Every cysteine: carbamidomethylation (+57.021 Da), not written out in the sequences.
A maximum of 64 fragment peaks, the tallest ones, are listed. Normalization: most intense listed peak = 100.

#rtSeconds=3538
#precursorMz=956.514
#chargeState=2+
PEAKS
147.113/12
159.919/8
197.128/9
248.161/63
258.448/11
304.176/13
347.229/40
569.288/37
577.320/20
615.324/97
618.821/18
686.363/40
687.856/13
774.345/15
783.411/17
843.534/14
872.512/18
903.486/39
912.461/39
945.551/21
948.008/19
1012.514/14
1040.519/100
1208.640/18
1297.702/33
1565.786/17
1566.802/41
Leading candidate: FRVPDAPEQPVVTEVTK
Estimated confidence: 0.99
Other contenders: none
Modifications: none | Monoisotopic mass: 1911.0102 Da | Explained intensity: 78% | Bonds covered: 12 of 16 | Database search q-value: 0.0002 | From protein: Titin (Ttn, A2ASS6) | Protein's organism: Mus musculus | Measured neutral mass: 1911.013 Da
Labelled peaks: 147.113 [y1 +K] | 248.161 [y2 +T] | 347.229 [y3 +V] | 577.320 [y5 +TE] | 872.512 [y8 +PVV] | 1297.702 [y12] | 304.176 [b2 +FR] | 615.324 [b5 +VPD] | 686.363 [b6 +A] | 783.411 [b7 +P] | 912.461 [b8 +E] | 1040.519 [b9 +Q] | 569.288 [b10++ +P] | 618.821 [b11++ +V] | 1565.786 [b14 +VTE] | 1208.640 [y11-H2O] | 948.008 [precursor-NH3++] | 197.128 [internal VP]

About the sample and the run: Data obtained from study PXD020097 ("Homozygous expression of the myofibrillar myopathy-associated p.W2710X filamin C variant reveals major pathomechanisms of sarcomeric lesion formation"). Species: Mus musculus. The study examines homozygous knock-in mice carrying the myofibrillar myopathy-associated filamin C p.W2711X truncation to uncover mechanisms of sarcomeric lesion formation. Type I and type II fibers were laser-microdissected from soleus muscle of homozygous and wild-type mice and compared by label-free spectral-counting proteomics. Protein digestion was performed with trypsin. These spectra were measured on Q Exactive.